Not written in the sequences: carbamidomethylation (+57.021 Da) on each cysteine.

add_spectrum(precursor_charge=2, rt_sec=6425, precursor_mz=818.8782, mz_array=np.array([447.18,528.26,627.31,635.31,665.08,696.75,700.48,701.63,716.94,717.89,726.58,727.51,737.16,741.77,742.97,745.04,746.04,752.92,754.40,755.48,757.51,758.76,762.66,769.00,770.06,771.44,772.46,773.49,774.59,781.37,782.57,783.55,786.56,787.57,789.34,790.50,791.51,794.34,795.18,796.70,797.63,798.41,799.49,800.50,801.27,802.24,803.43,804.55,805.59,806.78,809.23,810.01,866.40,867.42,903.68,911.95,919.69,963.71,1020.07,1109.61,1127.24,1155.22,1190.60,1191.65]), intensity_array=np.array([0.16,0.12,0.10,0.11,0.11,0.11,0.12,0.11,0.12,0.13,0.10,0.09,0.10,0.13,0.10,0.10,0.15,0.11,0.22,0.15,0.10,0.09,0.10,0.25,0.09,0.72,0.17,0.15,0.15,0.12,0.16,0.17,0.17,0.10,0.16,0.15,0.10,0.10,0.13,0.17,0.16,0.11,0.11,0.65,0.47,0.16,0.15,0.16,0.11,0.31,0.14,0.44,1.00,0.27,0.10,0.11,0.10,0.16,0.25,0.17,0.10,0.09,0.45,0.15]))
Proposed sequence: GEIM(+15.99)PNIPQMSAFW
Confidence: 30%
Explained peaks: 866.40 = y(7); 1190.60 = y(10); 447.18 = b(4); 771.44 = b(7); 754.40 = b(7)-NH3; 1109.61 = b(10)-H2O; 810.01 = precursor-H2O 2+; 772.46 = b(7) isotope; 867.42 = y(7) isotope; 1191.65 = y(10) isotope

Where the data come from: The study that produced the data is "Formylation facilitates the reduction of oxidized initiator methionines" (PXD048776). The analysed material came from Escherichia coli. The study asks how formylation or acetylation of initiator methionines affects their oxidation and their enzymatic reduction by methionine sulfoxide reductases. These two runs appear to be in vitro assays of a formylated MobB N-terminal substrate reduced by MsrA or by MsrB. Conditions of this sample: method: C18 nanoLC, Orbitrap Fusion Lumos, positive mode, DDA CID. Protease for the digest: trypsin. Method used for fragmentation: CID. Fragment tolerance: 0.5 m/z.